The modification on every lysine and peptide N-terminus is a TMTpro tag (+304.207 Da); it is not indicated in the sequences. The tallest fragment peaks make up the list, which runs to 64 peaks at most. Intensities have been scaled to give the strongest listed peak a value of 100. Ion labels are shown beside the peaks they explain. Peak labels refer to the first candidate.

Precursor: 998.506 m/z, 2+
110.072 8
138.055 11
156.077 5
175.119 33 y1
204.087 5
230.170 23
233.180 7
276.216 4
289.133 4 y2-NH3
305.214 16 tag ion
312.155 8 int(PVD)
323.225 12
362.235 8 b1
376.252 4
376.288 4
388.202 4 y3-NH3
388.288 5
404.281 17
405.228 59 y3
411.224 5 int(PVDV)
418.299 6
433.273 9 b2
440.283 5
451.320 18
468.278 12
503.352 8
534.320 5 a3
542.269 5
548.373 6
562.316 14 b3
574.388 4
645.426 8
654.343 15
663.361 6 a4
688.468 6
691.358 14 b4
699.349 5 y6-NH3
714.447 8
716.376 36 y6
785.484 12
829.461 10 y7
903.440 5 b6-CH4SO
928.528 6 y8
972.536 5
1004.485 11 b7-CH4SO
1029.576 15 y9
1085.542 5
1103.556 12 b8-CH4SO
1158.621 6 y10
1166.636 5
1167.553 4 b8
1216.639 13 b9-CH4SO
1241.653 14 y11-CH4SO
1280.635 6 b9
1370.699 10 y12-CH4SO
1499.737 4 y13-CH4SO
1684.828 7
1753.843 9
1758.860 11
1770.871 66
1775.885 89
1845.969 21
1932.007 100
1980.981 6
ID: GAEEM(ox)ETVIPVDVMR
Confidence in the match: 0.99
Alternatives: none found
Modified residues: oxidation on M5
Calculated mass: 1994.9978 Da
Bonds covered: 11 of 14
From protein: Parkinson disease protein 7 (PARK7, Q99497)
Residues: 13-27
Protein's organism: Homo sapiens
Measured neutral mass: 1994.997 Da
Residues the ladder does not order: P10-D12, V13-M14

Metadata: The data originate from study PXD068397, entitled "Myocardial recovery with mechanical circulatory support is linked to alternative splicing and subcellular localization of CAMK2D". Organism: Homo sapiens. The enzyme used for digestion was trypsin. Instrument of acquisition: Q Exactive HF-X. These are deconvoluted peaks, so an ion of higher charge, the precursor included, can appear at its 1+ m/z.